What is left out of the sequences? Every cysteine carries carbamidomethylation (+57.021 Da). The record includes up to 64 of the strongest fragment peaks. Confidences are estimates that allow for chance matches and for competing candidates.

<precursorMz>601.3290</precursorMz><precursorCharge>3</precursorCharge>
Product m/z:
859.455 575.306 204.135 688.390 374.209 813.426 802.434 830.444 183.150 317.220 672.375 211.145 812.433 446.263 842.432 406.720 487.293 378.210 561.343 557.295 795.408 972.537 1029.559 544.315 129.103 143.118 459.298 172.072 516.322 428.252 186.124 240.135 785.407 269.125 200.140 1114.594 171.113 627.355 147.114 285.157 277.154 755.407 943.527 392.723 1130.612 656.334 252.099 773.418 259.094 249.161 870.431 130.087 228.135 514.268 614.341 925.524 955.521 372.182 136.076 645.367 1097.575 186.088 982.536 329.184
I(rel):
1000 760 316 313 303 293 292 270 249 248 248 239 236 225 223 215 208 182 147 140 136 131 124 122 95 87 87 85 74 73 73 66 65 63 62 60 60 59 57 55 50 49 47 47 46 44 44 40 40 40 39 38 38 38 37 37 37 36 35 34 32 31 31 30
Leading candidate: PLYLGQTGLGNIEELGK (99%)
Formula: C81H132N20O26
Precursor mass error: +1.7 ppm
Backbone bonds with an ion: 15 of 16
From protein: Chondroitin sulfate synthase 3 (CHSY3, Q70JA7)
Position in protein: 283-299
Precursor neutral mass: 1800.965 Da
Order not fixed by the main ion series: P1-L2
Fragment ions: {"y1-H2O+": 129.103, "y1-NH3+": 130.087, "immonium Y": 136.076, "internal LG-CO": 143.118, "y1+": 147.114, "internal LG": 171.113, "internal GN": 172.072, "a2+": 183.150, "internal GQ": 186.088, "y2-H2O+": 186.124, "internal NI-CO": 200.140, "y2+": 204.135, "b2+": 211.145, "internal NI": 228.135, "internal LY-CO": 249.161, "internal EE": 259.094, "internal LY": 277.154, "internal LGN": 285.157, "y3+": 317.220, "internal TGLG": 329.184, "b3+": 374.209, "y4-H2O+": 428.252, "y4+": 446.263, "a4+": 459.298, "b4+": 487.293, "a5+": 516.322, "b5+": 544.315, "y5-H2O+": 557.295, "y5+": 575.306, "b6+": 672.375, "y6+": 688.390, "b7-H2O+": 755.407, "b7+": 773.418, "y7-NH3+": 785.407, "y7+": 802.434, "b8-H2O+": 812.433, "b8+": 830.444, "y8-NH3+": 842.432, "y8+": 859.455, "b9-H2O+": 925.524, "b9+": 943.527, "y9-NH3+": 955.521, "y9+": 972.537, "b10-H2O+": 982.536, "y10+": 1029.559, "b11-NH3+": 1097.575, "b11+": 1114.594, "y11+": 1130.612}

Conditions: The sample was taken from Homo sapiens. The digesting enzyme was trypsin. The fragments were produced by HCD.